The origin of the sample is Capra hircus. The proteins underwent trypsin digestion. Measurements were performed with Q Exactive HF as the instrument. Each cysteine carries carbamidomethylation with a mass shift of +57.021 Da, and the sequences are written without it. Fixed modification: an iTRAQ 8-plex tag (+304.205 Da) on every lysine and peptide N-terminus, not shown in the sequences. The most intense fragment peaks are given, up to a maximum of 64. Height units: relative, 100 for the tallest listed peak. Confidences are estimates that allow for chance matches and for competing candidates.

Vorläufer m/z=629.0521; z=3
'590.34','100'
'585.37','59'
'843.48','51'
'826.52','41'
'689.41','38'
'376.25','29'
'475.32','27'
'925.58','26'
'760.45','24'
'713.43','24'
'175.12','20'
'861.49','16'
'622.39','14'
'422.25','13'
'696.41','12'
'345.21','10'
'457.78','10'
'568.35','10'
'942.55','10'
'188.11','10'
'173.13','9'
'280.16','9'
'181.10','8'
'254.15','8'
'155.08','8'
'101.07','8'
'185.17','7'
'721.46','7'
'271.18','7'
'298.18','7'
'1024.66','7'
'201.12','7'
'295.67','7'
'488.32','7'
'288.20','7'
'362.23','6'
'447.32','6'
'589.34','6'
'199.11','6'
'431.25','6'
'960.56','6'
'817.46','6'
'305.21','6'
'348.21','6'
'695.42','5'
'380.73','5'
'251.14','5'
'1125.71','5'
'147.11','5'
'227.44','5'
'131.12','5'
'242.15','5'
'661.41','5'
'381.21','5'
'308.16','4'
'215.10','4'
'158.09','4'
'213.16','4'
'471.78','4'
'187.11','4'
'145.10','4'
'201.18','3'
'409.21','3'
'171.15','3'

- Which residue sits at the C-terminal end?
  Arginine (R).

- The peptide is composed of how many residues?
  Residue count: 15.

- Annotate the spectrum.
  101.07  Imm-Q
158.09  y1-NH3
173.13  int. TV-CO
175.12  y1
181.10  int. PT-H2O
185.17  int. VI-CO
187.11  int. VD-CO
199.11  int. PT
201.12  int. TV
213.16  int. VI
215.10  int. VD
242.15  int. IQ
271.18  y2-NH3
280.16  int. PTV-H2O
288.20  y2
298.18  int. PTV
348.21  y6-H2O++
376.25  b1
447.32  a2
475.32  b2
488.32  y4
568.35  y5-NH3
585.37  y5
590.34  b3
689.41  b4
695.42  y6-H2O
696.41  y6-NH3
713.43  y6
760.45  b5
826.52  y7
843.48  b6-H2O
861.49  b6
925.58  y8
942.55  b7-H2O
960.56  b7
1024.66  y9
1125.71  y10

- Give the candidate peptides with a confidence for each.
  {"AVDVATVVIQPTVLR": "99%"}

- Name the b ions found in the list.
  b1, b2, b3, b4, b5, b6 and b7.

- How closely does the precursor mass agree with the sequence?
  With a calculated m/z of 629.0523, the error comes to -0.3 ppm.